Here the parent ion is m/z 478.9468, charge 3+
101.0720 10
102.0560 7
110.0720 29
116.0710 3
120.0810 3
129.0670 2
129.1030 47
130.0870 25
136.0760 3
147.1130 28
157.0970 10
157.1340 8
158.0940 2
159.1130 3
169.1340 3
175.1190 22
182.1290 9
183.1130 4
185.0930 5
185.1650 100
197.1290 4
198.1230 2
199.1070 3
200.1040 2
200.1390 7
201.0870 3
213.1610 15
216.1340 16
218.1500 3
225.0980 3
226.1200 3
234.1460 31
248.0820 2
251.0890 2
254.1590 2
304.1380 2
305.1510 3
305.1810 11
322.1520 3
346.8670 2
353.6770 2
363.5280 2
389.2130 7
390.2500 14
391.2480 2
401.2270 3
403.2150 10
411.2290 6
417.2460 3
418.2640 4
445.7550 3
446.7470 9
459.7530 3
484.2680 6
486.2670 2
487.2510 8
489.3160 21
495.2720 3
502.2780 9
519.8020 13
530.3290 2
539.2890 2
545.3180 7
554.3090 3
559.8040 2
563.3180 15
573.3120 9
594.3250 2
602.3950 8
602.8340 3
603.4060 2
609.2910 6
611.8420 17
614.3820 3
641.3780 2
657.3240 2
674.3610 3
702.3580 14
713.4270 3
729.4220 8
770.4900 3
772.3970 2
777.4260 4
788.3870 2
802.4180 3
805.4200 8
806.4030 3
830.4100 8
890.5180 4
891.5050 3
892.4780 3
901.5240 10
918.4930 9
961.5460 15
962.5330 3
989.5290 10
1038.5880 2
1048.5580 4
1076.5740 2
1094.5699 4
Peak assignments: y1 +K 147.1130, y2 +S 234.1460, y3 +A 305.1810, y4 +L 418.2640, y6 +PV 614.3820, y7 +R 770.4900, y8 +M 901.5240, y9 +H 1038.5880, y9^2 519.8020, y10^2 +S 563.3180, y11^2 +P 611.8420, b2 +LV 213.1610, b7^2 411.2290, b8 +P 918.4930, b8^2 459.7530, y1-H2O 129.1030, y1-NH3 130.0870, y2-H2O 216.1340, y10-H2O^2 554.3090, y11-H2O^2 602.8340, a2 185.1650, PS-CO internal 157.0970, VP-CO internal 169.1340, PS internal 185.0930, VP internal 197.1290, SH internal 225.0980, RP internal 254.1590, PSH internal 322.1520, MRPV internal 484.2680, PSHMR internal 609.2910, H immonium 110.0720
Top hit: LVPSHMRPVLASK [firm, 99%]
Explained intensity: 55% | Bonds covered: 11 of 12 | Protein: Protein kinase gsk3 (prk-1, V5ILY7) | Observed mass: 1433.819 Da | Order not fixed by the main ion series: L1-V2

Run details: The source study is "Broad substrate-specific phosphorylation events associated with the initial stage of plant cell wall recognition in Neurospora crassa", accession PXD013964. Taxon: Neurospora crassa. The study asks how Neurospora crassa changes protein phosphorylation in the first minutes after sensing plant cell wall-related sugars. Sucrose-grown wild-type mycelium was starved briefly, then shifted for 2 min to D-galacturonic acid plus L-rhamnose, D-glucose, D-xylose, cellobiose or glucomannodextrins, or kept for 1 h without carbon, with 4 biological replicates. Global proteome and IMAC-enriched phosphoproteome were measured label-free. Recorded for this sample: strain: FGSC 2489; genotype: wild type; medium: Vogel's salts, pre-grown on 2% sucrose; treatment: D-xylose; dose: 2 mM; time: 2 minute. Enzymatic digestion was performed using trypsin. Run on Q Exactive.